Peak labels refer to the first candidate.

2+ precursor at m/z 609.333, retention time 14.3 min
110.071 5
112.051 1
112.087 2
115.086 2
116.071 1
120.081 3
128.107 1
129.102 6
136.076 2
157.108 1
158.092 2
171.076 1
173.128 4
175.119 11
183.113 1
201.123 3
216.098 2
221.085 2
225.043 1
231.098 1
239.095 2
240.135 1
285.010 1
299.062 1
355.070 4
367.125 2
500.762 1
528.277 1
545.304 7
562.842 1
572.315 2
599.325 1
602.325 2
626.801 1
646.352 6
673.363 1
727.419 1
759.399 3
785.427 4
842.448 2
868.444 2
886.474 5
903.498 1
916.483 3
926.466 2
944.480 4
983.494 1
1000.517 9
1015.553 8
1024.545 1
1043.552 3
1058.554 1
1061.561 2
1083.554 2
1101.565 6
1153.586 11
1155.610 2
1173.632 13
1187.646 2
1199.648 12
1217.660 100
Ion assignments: 175.119 y1+ +R | 545.304 y5+ | 646.352 y6+ +T | 903.498 y8+ +TR | 201.123 b2+ +VT | 572.315 b5+ +NTR | 673.363 b6+ +T | 944.480 b9+ +PSS | 1043.552 b10+ +V | 157.108 y1-H2O+ | 158.092 y1-NH3+ | 528.277 y5-NH3+ | 785.427 y7-NH3+ | 886.474 y8-NH3+ | 1000.517 y9-NH3+ | 500.762 y9-NH3++ | 1101.565 y10-NH3+ | 183.113 b2-H2O+ | 926.466 b9-H2O+ | 173.128 a2+ | 916.483 a9+ | 1015.553 a10+ | 1217.660 prec+ | 112.087 Imm-R-NH3
Putative peptide: VTNTRTPSSVR
How sure: 99%
Molecular formula: C49H88N18O18 | Intensity explained: 65% | Cleavages seen: 6 of 10 | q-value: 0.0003 | Protein: Ankyrin repeat and KH domain-containing protein 1 (ANKHD1, Q8IWZ3) | Organism: Homo sapiens | Observed mass: 1216.651 Da

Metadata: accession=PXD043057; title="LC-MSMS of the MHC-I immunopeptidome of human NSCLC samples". The sample derives from Homo sapiens. Conditions of this sample: material: lung tumor tissue; clinical group: non-small cell lung carcinoma; extract: MHC class I immunoprecipitation (W6/32), eluted peptides. The samples were not digested with a protease. Run on orbitrap.